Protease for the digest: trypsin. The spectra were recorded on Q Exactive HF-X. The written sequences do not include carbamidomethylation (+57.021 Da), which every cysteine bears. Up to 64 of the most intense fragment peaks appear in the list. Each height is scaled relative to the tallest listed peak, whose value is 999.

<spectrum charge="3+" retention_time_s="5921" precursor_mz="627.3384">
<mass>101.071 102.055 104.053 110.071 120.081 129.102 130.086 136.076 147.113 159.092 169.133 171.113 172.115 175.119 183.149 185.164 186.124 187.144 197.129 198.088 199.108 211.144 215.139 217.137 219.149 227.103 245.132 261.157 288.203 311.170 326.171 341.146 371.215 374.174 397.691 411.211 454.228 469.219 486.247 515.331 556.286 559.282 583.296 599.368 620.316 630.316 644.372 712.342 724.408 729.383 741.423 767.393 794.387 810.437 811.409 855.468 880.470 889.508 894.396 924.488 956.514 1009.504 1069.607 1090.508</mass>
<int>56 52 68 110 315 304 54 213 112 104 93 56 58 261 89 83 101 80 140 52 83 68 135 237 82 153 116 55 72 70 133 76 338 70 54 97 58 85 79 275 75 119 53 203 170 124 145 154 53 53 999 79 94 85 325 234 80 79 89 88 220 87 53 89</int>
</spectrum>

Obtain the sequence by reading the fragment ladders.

Since the precursor at m/z 627.3384 has charge 3+, its neutral mass is 1878.993 Da.

y series from the C-terminal end, starting value H2O + H+ (19.018):
y1 175.119: +156.101 = R
y2 288.203: +113.084 = L/I
y4 515.331: +227.128 = possibly A + R, or L/I + N, or Q + V (order not shown)
y5 644.372: +129.041 = E
y6 741.423: +97.051 = P
y7 855.468: +114.045 = N
y8 956.514: +101.046 = T
y9 1069.607: +113.093 = L/I
From the final y ion to the full peptide (MH+): 810.39 = unidentified residues

b series | from N-terminus | start H+ (1.007):
b2 186.124: +185.117 = possibly G + K (order not shown)
b4 486.247: +300.123 = possibly H + Y, or N + W (order not shown)
b5 583.296: +97.049 = P
b6 712.342: +129.046 = E
b7 811.409: +99.067 = V
b8 924.488: +113.079 = L/I

What the steps support is <gap 185.117><gap 300.123>PEVLTNPE<gap 227.128>LR; they leave the rest open. I and L are not distinguished.

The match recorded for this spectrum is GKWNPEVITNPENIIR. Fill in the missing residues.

Gap 185.117 -> GK (185.116)
Gap 300.123 -> WN (300.122)
Gap 227.128 -> NI (227.127)
Peptide mass: 1878.995 Da (calculated).

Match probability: 0.99
Fragment assignments: 102.055 -> immonium E | 159.092 -> immonium W | 175.119 -> y1 | 186.124 -> b2 | 187.144 -> int. IT-CO | 197.129 -> int. IT-H2O | 199.108 -> int. PE-CO | 215.139 -> int. IT | 227.103 -> int. PE | 288.203 -> y2 | 326.171 -> int. PEV | 341.146 -> int. NPE | 371.215 -> y6++ | 397.691 -> b7-NH3++ | 454.228 -> int. PENI | 469.219 -> b4-NH3 | 486.247 -> b4 | 515.331 -> y4 | 583.296 -> b5 | 644.372 -> y5 | 712.342 -> b6 | 741.423 -> y6 | 794.387 -> b7-NH3 | 811.409 -> b7 | 855.468 -> y7 | 924.488 -> b8 | 956.514 -> y8 | 1069.607 -> y9